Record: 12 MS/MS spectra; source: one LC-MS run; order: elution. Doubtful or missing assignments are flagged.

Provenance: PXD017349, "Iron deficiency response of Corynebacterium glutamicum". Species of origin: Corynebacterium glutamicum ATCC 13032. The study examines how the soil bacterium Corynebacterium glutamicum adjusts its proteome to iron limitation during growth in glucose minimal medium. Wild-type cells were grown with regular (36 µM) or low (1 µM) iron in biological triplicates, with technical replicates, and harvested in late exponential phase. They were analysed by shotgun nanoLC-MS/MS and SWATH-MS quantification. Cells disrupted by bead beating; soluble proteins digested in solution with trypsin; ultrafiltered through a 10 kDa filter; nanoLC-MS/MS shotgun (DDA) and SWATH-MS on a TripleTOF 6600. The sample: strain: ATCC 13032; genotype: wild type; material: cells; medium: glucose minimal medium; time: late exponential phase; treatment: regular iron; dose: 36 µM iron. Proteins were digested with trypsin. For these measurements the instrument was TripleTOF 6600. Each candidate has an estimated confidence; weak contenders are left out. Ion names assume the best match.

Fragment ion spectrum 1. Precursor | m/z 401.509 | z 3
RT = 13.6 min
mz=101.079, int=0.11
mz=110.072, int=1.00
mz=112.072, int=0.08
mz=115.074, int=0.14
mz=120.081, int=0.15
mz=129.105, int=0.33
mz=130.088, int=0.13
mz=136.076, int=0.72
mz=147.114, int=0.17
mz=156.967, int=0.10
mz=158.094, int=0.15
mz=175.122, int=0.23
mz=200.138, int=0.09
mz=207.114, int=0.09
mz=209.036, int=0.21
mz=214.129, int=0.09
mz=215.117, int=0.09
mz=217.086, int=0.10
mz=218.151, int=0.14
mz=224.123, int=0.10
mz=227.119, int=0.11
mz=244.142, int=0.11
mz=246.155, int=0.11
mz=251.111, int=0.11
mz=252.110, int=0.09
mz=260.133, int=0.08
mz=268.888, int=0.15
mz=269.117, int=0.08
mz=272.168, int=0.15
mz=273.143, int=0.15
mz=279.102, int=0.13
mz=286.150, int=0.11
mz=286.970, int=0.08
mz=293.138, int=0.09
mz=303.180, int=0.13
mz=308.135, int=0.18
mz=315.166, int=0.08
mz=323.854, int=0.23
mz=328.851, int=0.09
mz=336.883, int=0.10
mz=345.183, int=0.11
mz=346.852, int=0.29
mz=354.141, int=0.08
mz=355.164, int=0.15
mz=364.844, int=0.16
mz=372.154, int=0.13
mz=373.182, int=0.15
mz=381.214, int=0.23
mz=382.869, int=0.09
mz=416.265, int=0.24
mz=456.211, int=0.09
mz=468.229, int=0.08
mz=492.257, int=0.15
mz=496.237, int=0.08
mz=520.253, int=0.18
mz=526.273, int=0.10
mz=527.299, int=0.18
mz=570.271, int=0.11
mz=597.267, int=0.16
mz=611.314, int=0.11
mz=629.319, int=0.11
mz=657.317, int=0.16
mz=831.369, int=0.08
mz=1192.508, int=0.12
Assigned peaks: 147.11 is y1, 218.15 is y2, 381.21 is y3, 496.24 is y4, 354.14 is b6²⁺, 130.09 is y1-NH3, 200.14 is y2-H2O, 308.14 is b3-CH4SO, 110.07 is Imm-H, 136.08 is Imm-Y
Peptide call: SM(ox)HYATDYAK (90%)
Modified residues: oxidation on M2; Elemental formula: C52H75N13O18S; Matched intensity: 29%; Backbone bonds with an ion: 4 of 9; Organism: Corynebacterium glutamicum

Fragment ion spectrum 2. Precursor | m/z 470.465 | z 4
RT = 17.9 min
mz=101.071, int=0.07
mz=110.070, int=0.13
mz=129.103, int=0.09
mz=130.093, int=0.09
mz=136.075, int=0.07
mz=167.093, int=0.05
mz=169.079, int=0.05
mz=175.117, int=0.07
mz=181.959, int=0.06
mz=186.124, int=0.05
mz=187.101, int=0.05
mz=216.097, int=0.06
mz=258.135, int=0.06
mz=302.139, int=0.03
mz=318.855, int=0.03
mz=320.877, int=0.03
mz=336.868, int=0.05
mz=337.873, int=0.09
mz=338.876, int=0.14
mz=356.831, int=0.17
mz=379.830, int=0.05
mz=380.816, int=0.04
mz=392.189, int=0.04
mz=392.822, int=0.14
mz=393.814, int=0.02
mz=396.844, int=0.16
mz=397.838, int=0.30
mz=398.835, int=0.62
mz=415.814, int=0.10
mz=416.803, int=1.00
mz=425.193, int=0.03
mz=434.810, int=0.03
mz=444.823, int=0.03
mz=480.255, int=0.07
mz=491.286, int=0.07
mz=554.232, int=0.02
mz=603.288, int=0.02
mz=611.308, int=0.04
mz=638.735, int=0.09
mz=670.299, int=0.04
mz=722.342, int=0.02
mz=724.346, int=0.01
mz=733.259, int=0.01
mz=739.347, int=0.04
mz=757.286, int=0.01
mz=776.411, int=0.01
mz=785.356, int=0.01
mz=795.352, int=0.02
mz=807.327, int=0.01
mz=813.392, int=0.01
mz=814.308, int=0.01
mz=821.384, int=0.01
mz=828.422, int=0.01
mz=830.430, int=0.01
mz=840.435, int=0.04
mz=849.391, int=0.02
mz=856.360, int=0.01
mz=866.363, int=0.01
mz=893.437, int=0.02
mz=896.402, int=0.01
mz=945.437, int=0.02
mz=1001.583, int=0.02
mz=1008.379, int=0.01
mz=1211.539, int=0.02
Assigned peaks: 830.43 is y6, 945.44 is y7, 216.10 is b2, 129.10 is y1-H2O, 813.39 is y6-NH3, 110.07 is Imm-H
Peptide call: TNVATM(ox)DANDFRHNEK (60%)

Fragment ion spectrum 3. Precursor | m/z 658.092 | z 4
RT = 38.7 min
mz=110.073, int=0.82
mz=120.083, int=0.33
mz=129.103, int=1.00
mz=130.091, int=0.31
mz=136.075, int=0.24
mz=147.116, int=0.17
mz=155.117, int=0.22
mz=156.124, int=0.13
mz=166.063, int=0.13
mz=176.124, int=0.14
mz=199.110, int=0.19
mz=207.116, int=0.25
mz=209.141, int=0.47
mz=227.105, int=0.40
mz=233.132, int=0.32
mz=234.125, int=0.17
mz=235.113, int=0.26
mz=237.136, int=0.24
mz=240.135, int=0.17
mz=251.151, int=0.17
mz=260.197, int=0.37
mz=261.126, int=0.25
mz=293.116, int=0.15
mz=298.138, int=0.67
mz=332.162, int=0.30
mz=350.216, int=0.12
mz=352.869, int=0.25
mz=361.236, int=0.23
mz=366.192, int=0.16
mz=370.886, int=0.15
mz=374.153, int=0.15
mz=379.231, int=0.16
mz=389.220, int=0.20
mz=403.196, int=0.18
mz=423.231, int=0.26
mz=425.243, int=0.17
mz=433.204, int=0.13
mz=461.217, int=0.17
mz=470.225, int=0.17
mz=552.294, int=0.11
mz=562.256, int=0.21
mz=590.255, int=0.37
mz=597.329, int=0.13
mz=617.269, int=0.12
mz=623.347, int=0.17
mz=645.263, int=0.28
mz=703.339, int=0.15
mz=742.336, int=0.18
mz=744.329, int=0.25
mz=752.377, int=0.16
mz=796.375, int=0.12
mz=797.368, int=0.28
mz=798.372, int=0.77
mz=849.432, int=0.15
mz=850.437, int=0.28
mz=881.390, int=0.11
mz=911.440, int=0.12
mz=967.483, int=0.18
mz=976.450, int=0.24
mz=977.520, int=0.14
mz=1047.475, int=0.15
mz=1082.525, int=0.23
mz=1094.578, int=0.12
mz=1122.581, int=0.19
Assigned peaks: 260.20 is y2, 552.29 is y4, 623.35 is y5, 752.38 is y6, 849.43 is y7, 977.52 is y8, 1122.58 is b10, 129.10 is y1-H2O, 361.24 is b3-H2O, 967.48 is b9-H2O, 1094.58 is a10, 110.07 is Imm-H, 120.08 is Imm-F, 136.08 is Imm-Y
Peptide call: KLHVFSGSEHPYAAQKPEAYEIK (90%)
Modified residues: none; Elemental formula: C121H181N31O35; Matched intensity: 27%; Backbone bonds with an ion: 7 of 22; Organism: Corynebacterium glutamicum

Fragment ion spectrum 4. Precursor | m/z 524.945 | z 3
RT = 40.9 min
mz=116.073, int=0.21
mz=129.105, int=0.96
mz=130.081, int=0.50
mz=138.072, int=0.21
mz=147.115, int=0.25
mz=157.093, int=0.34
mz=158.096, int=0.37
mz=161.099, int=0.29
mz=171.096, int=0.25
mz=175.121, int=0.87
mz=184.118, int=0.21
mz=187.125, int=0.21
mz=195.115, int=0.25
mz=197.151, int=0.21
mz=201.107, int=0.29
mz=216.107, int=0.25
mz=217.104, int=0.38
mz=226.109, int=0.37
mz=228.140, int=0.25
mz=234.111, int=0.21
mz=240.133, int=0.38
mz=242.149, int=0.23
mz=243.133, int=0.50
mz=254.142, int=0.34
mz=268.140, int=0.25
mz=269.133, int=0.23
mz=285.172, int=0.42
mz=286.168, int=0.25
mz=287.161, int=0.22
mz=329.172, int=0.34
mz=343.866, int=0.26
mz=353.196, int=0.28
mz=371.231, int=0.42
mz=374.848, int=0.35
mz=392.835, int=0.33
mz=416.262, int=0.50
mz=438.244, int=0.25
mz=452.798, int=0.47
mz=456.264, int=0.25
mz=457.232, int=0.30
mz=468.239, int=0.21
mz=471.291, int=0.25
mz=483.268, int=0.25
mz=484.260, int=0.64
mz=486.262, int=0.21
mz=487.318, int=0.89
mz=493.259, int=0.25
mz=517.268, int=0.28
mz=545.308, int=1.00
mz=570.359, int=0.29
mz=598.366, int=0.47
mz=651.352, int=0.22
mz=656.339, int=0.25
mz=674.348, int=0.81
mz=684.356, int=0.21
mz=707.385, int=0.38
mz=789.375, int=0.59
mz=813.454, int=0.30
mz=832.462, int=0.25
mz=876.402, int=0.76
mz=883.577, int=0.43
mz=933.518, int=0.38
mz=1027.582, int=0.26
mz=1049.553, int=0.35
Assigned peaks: 175.12 is y1, 416.26 is y3, 545.31 is y4, 674.35 is y5, 789.38 is y6, 876.40 is y7, 371.23 is b3, 598.37 is b5, 158.10 is y1-NH3, 656.34 is y5-H2O, 570.36 is a5
Peptide call: KLEVQVSDEELQR (99%)
Modified residues: none; Elemental formula: C66H113N19O25; Matched intensity: 27%; Backbone bonds with an ion: 8 of 12; Organism: Corynebacterium glutamicum

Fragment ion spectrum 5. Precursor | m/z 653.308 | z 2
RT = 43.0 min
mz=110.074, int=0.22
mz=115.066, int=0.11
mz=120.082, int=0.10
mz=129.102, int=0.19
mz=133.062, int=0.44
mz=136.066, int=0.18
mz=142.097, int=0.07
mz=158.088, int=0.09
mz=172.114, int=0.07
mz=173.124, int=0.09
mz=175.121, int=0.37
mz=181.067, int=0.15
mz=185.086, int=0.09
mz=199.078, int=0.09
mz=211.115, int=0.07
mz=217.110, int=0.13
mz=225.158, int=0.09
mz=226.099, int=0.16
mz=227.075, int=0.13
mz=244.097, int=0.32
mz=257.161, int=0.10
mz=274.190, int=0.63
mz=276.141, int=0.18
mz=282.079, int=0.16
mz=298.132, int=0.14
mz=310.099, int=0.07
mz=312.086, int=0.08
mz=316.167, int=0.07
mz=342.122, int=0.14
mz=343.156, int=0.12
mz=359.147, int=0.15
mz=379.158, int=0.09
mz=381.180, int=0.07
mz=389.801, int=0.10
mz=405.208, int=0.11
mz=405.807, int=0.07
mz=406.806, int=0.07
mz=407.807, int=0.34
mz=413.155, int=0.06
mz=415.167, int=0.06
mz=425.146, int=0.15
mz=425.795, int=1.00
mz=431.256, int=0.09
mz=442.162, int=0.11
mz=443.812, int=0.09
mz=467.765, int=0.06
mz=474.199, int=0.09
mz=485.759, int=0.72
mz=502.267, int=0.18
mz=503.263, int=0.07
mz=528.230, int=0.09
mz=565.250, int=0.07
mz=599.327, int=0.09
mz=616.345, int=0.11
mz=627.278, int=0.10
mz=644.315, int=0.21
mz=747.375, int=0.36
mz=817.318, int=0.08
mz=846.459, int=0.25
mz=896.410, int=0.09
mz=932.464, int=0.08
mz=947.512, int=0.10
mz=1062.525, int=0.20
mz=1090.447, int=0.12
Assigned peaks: 175.12 is y1, 274.19 is y2, 503.26 is y4, 616.35 is y5, 747.38 is y6, 846.46 is y7, 947.51 is y8, 1062.53 is y9, 244.10 is b2, 257.16 is y2-NH3, 599.33 is y5-NH3, 442.16 is b4-H2O, 644.32 is parent-H2O²⁺
Peptide call: DQDTVMLNDVR (99%)
Modified residues: none; Elemental formula: C52H88N16O21S; Matched intensity: 28%; Backbone bonds with an ion: 8 of 10; Organism: Corynebacterium glutamicum

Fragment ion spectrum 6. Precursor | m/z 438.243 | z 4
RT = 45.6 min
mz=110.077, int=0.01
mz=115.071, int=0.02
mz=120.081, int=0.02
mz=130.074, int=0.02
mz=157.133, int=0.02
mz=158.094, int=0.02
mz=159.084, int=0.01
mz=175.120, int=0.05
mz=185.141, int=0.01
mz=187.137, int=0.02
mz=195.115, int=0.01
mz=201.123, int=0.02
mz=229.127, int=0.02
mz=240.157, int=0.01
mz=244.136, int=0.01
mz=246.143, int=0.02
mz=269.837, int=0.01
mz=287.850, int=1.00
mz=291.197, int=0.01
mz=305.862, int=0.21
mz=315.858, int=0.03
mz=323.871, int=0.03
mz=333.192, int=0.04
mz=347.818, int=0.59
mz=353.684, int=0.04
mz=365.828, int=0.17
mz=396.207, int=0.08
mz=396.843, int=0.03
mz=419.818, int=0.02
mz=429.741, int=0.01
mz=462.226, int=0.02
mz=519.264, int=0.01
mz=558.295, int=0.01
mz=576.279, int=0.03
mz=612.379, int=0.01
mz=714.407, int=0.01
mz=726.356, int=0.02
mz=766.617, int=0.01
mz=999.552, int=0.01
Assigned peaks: 175.12 is y1, 333.19 is y3, 462.23 is y4, 576.28 is y6, 158.09 is y1-NH3, 229.13 is y2-NH3, 120.08 is b2-H2O²⁺
Peptide call: QKFKDIVTTIGGESAR (90%)
Modified residues: none; Elemental formula: C76H128N22O25; Matched intensity: 7%; Backbone bonds with an ion: 4 of 15; Organism: Corynebacterium glutamicum

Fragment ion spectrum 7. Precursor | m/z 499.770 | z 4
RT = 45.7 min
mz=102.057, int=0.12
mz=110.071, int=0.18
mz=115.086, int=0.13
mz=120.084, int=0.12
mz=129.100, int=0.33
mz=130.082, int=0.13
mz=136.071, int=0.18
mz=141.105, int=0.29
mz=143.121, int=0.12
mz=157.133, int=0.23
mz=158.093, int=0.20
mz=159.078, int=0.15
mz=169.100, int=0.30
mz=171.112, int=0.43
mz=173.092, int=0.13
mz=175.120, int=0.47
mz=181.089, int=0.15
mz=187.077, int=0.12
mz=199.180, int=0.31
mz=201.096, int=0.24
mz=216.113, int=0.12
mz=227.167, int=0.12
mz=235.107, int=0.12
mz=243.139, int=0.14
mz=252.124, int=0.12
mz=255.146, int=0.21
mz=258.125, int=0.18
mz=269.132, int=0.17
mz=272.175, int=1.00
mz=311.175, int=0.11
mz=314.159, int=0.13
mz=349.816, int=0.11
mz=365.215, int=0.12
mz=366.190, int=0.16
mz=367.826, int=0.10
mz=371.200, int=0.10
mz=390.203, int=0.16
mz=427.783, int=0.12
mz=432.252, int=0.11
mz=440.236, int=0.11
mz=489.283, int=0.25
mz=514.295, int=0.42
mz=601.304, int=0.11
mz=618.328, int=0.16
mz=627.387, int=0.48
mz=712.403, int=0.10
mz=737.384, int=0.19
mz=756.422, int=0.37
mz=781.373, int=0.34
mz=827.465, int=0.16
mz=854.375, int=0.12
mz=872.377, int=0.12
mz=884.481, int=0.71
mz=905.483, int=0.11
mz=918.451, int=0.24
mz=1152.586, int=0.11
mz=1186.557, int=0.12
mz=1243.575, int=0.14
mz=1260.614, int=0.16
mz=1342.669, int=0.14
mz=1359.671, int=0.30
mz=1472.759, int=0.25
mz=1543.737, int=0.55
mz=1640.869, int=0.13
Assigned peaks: 175.12 is y1, 390.20 is y3, 489.28 is y4, 618.33 is y5, 781.37 is y6, 918.45 is y7, 1260.61 is y10, 1359.67 is y11, 1472.76 is y12, 1640.87 is y14, 158.09 is y1-NH3, 601.30 is y5-NH3, 1186.56 is y9-NH3, 1243.58 is y10-NH3, 1342.67 is y11-NH3, 199.18 is a2, 110.07 is Imm-H
Peptide call: ILEPAIVGERHYEVSQR (99%)
Modified residues: none; Elemental formula: C88H142N26O27; Matched intensity: 27%; Backbone bonds with an ion: 10 of 16; Organism: Corynebacterium glutamicum

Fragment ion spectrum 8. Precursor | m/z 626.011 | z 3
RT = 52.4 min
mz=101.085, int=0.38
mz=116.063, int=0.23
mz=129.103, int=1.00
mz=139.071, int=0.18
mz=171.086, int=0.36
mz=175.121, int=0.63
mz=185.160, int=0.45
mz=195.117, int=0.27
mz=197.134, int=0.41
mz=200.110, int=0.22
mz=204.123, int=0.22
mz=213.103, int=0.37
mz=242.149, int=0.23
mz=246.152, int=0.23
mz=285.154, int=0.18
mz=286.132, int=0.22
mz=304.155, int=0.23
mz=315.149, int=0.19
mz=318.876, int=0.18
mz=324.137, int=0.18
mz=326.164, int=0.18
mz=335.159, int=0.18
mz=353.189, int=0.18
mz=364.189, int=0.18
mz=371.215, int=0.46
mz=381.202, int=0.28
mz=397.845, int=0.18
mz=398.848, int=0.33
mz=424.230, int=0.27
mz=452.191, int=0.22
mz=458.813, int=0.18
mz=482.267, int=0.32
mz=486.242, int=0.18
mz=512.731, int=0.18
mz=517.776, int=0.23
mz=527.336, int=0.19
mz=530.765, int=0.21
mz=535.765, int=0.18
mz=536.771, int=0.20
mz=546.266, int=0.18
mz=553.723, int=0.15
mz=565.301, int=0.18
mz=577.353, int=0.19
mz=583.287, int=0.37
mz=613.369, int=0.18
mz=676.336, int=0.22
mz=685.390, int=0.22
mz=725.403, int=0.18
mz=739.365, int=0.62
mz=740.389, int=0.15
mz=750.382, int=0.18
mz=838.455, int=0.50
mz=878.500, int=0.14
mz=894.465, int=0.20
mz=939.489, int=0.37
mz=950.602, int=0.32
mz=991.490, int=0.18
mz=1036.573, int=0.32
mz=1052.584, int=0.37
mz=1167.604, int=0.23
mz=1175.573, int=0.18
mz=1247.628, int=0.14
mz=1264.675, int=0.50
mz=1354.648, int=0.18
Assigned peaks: 175.12 is y1, 838.46 is y7, 939.49 is y8, 1052.58 is y9, 1167.60 is y10, 1264.68 is y11, 1247.63 is y11-NH3
Peptide call: LKELQPDITVNALHER (90%)
Modified residues: none; Elemental formula: C82H138N24O26; Matched intensity: 16%; Backbone bonds with an ion: 6 of 15; Organism: Corynebacterium glutamicum

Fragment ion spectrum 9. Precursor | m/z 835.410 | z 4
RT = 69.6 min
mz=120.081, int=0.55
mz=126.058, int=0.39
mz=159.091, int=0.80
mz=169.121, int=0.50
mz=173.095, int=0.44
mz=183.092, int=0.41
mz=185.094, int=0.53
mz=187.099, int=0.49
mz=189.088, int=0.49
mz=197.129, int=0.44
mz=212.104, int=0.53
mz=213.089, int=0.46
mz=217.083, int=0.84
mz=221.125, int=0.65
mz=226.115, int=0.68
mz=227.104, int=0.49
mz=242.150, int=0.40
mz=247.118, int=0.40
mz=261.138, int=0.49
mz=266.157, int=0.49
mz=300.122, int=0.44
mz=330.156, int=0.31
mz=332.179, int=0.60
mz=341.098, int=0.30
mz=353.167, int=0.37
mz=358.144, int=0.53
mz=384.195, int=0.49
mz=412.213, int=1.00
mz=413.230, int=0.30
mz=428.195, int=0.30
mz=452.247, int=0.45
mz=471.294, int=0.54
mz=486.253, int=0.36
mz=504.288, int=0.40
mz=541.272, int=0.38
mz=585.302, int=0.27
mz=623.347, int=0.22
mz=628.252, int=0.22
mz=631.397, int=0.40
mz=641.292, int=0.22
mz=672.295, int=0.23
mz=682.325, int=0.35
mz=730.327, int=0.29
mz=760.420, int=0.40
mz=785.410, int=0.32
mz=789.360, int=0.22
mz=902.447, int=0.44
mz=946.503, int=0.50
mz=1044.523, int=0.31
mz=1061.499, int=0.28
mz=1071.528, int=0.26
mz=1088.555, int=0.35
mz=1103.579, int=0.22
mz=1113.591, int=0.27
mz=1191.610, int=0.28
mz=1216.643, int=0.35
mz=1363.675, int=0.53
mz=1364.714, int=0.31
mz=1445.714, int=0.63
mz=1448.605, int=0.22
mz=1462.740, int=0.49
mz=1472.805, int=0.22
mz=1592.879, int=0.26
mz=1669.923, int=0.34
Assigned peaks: 1088.56 is y10, 1363.68 is y12, 1462.74 is y13, 217.08 is b2, 486.25 is y5-H2O, 1071.53 is y10-NH3, 1445.71 is y13-NH3, 300.12 is b3-H2O, 189.09 is a2, 120.08 is Imm-F
Peptide call: SETFTTAEDNQPSVQIQVFQGEREIATANK (60%)

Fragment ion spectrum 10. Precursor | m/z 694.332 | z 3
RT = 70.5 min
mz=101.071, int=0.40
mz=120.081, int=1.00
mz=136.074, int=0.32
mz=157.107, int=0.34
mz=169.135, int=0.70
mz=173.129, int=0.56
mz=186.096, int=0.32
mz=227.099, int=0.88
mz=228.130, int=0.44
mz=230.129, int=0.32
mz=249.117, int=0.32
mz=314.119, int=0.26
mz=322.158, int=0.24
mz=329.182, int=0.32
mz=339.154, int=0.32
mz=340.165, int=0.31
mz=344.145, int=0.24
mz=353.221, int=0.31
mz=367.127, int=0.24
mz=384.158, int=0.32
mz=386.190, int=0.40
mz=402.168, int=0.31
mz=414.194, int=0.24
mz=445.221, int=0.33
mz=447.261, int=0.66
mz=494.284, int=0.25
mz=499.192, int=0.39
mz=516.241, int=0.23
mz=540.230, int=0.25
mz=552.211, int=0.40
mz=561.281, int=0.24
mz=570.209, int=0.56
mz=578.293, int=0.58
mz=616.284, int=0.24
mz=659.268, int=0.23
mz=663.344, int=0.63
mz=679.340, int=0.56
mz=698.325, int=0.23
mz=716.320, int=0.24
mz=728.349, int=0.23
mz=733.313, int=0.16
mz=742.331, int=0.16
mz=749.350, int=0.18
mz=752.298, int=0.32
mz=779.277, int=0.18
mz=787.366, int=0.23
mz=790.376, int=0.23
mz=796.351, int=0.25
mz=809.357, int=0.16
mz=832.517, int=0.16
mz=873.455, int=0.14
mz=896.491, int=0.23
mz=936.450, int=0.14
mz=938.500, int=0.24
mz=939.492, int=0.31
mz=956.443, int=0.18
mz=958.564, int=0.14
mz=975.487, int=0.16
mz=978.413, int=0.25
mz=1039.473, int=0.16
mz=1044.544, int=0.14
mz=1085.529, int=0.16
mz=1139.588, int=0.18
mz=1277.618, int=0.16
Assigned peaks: 447.26 is y4, 578.29 is y5, 679.34 is y6, 329.18 is b3, 716.32 is b7, 787.37 is b8, 561.28 is y5-NH3, 790.38 is y7-H2O, 1277.62 is y11-NH3, 173.13 is a2, 101.07 is Imm-Q, 120.08 is Imm-F
Peptide call: TVQGSENAPELFETMTQAK (90%)
Modified residues: none; Elemental formula: C88H141N23O33S; Matched intensity: 26%; Backbone bonds with an ion: 6 of 18; Organism: Corynebacterium glutamicum

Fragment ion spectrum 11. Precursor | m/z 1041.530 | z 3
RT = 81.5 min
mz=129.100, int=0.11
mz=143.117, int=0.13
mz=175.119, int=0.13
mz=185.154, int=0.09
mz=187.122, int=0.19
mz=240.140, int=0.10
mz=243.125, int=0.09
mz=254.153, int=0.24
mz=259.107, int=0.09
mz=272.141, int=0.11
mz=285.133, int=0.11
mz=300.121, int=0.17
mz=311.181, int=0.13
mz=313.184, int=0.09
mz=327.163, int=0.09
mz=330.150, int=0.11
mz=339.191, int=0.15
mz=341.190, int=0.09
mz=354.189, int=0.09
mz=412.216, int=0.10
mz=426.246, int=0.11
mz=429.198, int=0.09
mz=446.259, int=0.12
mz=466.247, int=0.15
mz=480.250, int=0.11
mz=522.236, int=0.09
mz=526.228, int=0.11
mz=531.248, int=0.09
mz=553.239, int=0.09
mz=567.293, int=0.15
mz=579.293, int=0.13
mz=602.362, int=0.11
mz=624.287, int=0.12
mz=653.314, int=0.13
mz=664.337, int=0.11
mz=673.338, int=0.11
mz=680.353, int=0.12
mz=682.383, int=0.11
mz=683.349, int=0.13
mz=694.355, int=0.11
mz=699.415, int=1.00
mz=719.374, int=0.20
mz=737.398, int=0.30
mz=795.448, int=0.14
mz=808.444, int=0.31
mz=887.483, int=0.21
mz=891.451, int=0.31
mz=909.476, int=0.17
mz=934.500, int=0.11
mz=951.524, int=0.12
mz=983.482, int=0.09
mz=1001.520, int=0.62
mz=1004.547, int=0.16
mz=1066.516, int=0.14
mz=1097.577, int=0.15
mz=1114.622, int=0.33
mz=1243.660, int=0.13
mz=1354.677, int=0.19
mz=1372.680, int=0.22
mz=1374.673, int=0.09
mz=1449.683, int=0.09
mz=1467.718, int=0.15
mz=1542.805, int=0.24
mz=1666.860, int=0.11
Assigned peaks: 175.12 is y1, 602.36 is y6, 699.42 is y7, 887.48 is y9, 1001.52 is y10, 1114.62 is y11, 1243.66 is y12, 1372.68 is y13, 1542.81 is y15, 466.25 is b5, 567.29 is b6, 737.40 is b8, 808.44 is b9, 909.48 is b10, 1467.72 is b16, 682.38 is y7-NH3, 1097.58 is y11-NH3, 1354.68 is y13-H2O, 719.37 is b8-H2O, 891.45 is b10-H2O, 1004.55 is b11-H2O, 653.31 is b14-H2O²⁺, 1449.68 is b16-H2O, 254.15 is int PGV, 429.20 is int AVEE
Peptide call: AGVTHTGIATIADDSGIAVEELNGMPGVLSAR (90%)
Modified residues: none; Elemental formula: C132H220N38O47S; Matched intensity: 57%; Backbone bonds with an ion: 15 of 31; Organism: Corynebacterium glutamicum

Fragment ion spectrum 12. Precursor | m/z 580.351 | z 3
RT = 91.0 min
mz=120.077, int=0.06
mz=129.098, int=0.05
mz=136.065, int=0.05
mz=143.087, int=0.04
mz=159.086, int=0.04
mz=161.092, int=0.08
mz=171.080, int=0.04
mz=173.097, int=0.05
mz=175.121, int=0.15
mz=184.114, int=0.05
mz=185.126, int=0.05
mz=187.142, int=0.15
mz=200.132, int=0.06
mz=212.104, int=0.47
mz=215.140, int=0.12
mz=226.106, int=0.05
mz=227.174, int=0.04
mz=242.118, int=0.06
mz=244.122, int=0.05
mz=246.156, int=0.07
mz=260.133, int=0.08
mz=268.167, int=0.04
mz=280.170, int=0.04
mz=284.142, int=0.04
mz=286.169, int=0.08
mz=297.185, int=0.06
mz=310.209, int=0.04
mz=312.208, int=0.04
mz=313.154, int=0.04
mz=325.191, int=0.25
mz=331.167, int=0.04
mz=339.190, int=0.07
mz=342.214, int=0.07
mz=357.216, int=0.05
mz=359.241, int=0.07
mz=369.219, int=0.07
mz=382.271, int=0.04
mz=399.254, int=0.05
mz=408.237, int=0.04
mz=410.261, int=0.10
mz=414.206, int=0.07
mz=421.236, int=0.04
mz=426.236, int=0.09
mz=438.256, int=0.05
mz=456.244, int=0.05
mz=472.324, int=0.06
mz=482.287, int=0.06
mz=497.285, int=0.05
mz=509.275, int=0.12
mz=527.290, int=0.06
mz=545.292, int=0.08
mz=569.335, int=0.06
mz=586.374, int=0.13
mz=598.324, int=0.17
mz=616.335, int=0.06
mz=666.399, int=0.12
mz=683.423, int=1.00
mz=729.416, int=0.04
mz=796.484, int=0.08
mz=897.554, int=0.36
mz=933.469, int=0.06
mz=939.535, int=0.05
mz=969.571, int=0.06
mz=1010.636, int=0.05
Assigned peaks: 175.12 is y1, 246.16 is y2, 359.24 is y3, 472.32 is y4, 586.37 is y5, 683.42 is y6, 342.21 is y6²⁺, 897.55 is y8, 1010.64 is y9, 331.17 is b4, 545.29 is b6, 616.34 is b7, 729.42 is b8, 569.34 is y5-NH3, 666.40 is y6-NH3, 242.12 is b3-H2O, 313.15 is b4-H2O, 414.21 is b5-H2O, 527.29 is b6-H2O, 598.32 is b7-H2O, 161.09 is a2, 212.10 is int PN, 215.14 is int TL, 227.17 is int IL, 357.22 is int AATL, 426.24 is int TIPN
Peptide call: TSAATLAILTIPNILAR (99%)
Modified residues: none; Elemental formula: C78H139N21O23; Matched intensity: 60%; Backbone bonds with an ion: 11 of 16; Organism: Corynebacterium glutamicum